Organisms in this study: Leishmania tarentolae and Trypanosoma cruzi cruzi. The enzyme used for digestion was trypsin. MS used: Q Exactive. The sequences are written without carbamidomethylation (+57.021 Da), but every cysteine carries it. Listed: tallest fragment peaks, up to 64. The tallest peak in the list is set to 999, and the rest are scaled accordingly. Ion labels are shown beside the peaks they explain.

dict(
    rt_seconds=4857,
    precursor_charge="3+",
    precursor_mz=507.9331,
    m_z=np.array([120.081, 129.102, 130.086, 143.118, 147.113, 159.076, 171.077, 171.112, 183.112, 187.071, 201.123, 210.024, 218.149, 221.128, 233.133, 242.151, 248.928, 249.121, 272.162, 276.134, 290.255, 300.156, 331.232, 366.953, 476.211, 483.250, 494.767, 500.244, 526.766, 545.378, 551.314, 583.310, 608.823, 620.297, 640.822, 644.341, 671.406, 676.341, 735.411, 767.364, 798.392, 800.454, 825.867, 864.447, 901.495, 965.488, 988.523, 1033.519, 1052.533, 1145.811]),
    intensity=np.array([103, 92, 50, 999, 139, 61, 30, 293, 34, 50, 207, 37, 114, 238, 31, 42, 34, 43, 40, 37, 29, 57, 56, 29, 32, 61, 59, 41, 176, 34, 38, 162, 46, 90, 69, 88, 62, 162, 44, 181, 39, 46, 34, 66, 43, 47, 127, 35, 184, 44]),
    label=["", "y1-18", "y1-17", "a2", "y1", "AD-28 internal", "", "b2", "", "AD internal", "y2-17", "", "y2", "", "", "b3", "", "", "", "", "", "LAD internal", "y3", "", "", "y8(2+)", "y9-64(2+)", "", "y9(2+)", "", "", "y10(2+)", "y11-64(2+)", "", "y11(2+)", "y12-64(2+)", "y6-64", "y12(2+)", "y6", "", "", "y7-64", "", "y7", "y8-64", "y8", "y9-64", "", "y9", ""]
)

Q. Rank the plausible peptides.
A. GLADISTEM[Oxidation]KELAK, 99%